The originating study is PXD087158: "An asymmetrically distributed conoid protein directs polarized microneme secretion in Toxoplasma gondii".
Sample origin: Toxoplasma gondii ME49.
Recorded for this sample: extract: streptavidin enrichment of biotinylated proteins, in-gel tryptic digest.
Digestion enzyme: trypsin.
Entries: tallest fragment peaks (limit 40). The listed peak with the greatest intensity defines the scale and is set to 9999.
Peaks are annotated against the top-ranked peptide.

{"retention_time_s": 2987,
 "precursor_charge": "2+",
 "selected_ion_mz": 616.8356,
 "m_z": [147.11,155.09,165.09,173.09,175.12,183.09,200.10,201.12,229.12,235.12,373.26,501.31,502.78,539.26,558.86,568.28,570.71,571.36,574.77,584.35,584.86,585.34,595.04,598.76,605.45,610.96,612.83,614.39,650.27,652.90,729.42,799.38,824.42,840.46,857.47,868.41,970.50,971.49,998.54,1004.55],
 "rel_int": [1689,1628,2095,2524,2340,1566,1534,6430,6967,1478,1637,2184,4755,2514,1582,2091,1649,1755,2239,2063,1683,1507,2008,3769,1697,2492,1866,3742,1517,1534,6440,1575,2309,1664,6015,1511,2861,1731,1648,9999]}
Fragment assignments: 175.12: y1 | 229.12: b2 | 373.26: y3 | 501.31: y4 | 502.78: y8++ | 614.39: y5 | 729.42: y6 | 840.46: y7-NH3 | 857.47: y7 | 1004.55: y8
Candidate: VEFQDLQVVR
Conf.: very high
Other contenders: none close
Monoisotopic mass: 1231.6561 Da
Error: +0.5 ppm
Share of listed intensity explained: 42%
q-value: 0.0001